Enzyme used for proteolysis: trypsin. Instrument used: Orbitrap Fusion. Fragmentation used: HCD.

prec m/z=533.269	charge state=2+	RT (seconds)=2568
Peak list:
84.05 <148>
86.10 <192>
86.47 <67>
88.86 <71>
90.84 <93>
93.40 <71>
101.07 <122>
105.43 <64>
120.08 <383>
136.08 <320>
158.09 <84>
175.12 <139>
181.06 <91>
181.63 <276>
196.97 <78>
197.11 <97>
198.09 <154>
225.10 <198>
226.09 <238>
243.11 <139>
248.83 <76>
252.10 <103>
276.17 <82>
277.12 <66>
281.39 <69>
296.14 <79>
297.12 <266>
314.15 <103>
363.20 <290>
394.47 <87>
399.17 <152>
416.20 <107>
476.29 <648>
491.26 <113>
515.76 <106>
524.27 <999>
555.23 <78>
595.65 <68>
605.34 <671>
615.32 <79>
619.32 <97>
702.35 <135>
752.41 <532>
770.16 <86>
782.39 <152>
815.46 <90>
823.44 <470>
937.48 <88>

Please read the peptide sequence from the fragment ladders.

The precursor has m/z 533.269 and charge 2+, which gives a neutral mass of 1064.523 Da.

y ladder (C-terminus first), start = water + proton (19.018):
y1 175.12: +156.10 = R
y2 276.17: +101.05 = T
y3 363.20: +87.03 = S
y4 476.29: +113.09 = L/I
y5 605.34: +129.05 = E
y6 752.41: +147.07 = F
y7 823.44: +71.03 = A
y8 937.48: +114.04 = N
Delta mass, final y ion to intact peptide (MH+): 128.05 = Q

From the N-terminus, the b series, with one proton (1.007) as its origin:
b2 243.11: +242.10 = possibly N + Q (order not shown)
b3 314.15: +71.04 = A

Answer: the peptide is QNAFELSTR, with calculated mass 1064.525 Da. The steps do not tell L from I, so the letters chosen there are not shown by the ladders.

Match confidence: very high
Fragment annotation:
| m/z | ion |
|---|---|
| 175.12 | y(1) |
| 276.17 | y(2) |
| 363.20 | y(3) |
| 476.29 | y(4) |
| 605.34 | y(5) |
| 752.41 | y(6) |
| 823.44 | y(7) |
| 937.48 | y(8) |
| 243.11 | b(2) |
| 314.15 | b(3) |
| 158.09 | y(1)-NH3 |
| 225.10 | b(2)-H2O |
| 226.09 | b(2)-NH3 |
| 296.14 | b(3)-H2O |
| 297.12 | b(3)-NH3 |
| 101.07 | a(1) |
| 524.27 | precursor-H2O(2+) |
| 277.12 | FE internal |
| 84.05 | imm. E-H2O |
| 86.10 | imm. L/I |
| 120.08 | imm. F |